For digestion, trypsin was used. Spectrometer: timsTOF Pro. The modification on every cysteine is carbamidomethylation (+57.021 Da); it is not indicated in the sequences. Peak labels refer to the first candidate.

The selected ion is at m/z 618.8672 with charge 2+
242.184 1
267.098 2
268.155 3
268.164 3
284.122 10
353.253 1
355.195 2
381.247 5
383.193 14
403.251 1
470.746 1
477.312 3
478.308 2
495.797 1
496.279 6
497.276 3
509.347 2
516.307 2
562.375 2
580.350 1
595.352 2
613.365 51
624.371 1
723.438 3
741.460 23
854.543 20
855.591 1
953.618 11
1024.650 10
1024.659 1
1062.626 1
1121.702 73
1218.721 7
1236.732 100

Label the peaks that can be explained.
mz,ion
1236.732,precursor+
1121.702,y(10)+
613.365,y(5)+
741.460,y(6)+
854.543,y(7)+
383.193,b(4)+
953.618,y(8)+
284.122,b(3)+
1024.650,y(9)+
496.279,b(5)+
381.247,internal-PAVL
477.312,y(8)++
268.164,internal-PAV
509.347,internal-PAVLK
355.195,a(4)+
595.352,y(5)-H2O+
516.307,y(4)+
624.371,b(6)+
242.184,internal-LK
1062.626,b(10)+

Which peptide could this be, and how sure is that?
DPAVLKPLLDR, 99%

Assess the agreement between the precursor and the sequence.
With a calculated m/z of 618.8692, the error comes to -3.2 ppm.

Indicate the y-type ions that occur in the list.
y4, y5, y6, y7, y8, y9 and y10.